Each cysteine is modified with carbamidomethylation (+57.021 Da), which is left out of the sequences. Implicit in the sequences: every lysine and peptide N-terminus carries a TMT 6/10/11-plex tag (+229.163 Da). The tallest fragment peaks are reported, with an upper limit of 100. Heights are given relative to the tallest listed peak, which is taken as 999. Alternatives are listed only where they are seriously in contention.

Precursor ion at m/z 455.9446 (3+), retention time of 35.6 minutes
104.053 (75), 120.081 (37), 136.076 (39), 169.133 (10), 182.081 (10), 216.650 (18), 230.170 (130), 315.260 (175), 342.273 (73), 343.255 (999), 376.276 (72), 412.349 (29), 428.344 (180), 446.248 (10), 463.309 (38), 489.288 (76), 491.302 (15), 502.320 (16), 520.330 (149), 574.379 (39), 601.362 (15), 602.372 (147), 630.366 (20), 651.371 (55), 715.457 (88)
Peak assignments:
y1: 376.276
y2: 463.309
y3: 520.330
y4: 651.371
b3: 489.288
b4: 602.372
b5: 715.457
y3-H2O: 502.320
a4: 574.379
Imm-M: 104.053
intact tag: 230.170
Proposed peptides:
1. TTGILMGSK	99%
Formula: C54[13C]8H110N12[15N]2O17S | Error: +1.2 ppm | Matched intensity: 35% | Measured neutral mass: 1364.812 Da | Residues the ladder does not order: T1-G3

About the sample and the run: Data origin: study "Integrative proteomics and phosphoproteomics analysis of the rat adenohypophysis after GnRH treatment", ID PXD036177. The sample was obtained from Rattus norvegicus. Experimental condition: material: adenohypophysis; multiplexed conditions: negative control and GnRH (gonadorelin) treated. Protease for the digest: trypsin. Peptides were fragmented with HCD and the spectra were recorded on Q Exactive HF.